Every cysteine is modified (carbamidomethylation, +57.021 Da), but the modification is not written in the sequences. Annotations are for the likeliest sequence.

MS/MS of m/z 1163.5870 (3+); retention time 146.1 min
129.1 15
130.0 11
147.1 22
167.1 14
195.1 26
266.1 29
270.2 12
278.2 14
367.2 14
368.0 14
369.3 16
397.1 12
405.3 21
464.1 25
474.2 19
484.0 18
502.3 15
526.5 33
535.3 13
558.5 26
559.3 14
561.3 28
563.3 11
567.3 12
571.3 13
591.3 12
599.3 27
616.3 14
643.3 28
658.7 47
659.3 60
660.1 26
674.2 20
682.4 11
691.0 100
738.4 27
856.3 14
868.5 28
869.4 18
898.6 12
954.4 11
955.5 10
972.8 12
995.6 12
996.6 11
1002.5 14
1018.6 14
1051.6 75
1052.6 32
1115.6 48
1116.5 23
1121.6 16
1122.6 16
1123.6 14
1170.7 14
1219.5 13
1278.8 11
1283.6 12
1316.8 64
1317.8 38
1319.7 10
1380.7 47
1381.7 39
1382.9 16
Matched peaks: 147.1 (y1) | 643.3 (y6) | 1018.6 (y9) | 1115.6 (y10) | 558.5 (y10++) | 1283.6 (y12) | 1380.7 (y13) | 691.0 (y13++) | 368.0 (b3) | 659.3 (b6) | 129.1 (y1-H2O) | 270.2 (b3-H3PO4) | 367.2 (b4-H3PO4) | 464.1 (b5-H3PO4) | 561.3 (b6-H3PO4) | 868.5 (b9-H3PO4) | 869.4 (b9-H3PO4 iso1) | 1116.5 (y10 iso1) | 1381.7 (y13 iso1)
Putative IDs:
* GET[+79.9663]PPPPPLPSVLSSSTDGVIPPAPPMM[+15.9949]PASQIK (prob. 45%)
* GET[+79.9663]PPPPPLPSVLSSSTDGVIPPAPPM[+15.9949]MPASQIK (prob. 35%)
Measured neutral mass: 3487.739 Da

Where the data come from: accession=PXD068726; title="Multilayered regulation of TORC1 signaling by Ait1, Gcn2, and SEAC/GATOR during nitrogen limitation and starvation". Organism(s): Saccharomyces cerevisiae. Digested with trypsin. For these measurements the instrument was Orbitrap Fusion Lumos. Low-resolution MS/MS; allow 0.5 m/z on fragment masses.